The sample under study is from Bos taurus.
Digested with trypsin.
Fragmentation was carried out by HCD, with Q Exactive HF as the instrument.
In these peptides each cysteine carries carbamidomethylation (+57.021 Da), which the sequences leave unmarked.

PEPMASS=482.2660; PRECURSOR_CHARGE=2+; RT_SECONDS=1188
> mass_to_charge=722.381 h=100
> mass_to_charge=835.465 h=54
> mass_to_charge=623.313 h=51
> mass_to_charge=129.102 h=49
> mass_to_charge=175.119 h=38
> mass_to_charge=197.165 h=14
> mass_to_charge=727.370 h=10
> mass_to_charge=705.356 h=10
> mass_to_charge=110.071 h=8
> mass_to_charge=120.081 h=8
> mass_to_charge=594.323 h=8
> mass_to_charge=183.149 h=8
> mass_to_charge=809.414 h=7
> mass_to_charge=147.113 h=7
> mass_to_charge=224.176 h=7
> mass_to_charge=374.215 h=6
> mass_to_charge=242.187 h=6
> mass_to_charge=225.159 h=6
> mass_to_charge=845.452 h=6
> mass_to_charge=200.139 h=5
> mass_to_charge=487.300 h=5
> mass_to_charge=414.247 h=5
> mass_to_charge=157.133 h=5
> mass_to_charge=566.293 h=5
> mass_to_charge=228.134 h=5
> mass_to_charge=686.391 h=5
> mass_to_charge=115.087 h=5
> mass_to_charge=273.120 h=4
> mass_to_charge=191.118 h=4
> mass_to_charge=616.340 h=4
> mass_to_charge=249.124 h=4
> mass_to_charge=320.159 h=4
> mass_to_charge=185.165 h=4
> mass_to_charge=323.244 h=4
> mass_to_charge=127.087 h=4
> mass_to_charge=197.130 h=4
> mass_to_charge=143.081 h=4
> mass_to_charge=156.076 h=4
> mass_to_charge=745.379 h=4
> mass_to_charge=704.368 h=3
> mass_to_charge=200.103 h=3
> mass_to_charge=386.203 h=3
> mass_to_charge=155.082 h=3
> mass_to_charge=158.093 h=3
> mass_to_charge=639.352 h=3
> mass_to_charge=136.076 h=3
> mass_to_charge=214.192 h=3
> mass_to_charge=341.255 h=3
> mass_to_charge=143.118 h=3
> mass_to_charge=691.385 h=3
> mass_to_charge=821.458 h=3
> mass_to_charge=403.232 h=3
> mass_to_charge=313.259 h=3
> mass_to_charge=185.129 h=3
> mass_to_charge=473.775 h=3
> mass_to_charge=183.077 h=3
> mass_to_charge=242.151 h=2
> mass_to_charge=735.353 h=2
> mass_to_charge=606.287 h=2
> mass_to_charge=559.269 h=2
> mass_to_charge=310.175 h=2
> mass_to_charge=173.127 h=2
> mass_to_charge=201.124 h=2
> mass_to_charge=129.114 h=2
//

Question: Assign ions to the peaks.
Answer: 115.087: a2; 129.102: y1-H2O; 136.076: Y immonium; 143.081: b2; 147.113: y1; 242.151: b3; 310.175: y2; 594.323: y5; 705.356: y6-NH3; 722.381: y6; 821.458: y7

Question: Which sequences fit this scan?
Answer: AAVQLGNYK - 0.98

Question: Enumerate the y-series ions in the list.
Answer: y1, y2, y5, y6 and y7.

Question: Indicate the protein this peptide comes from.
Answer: Decorin (DCN, P21793), residues 352 to 360.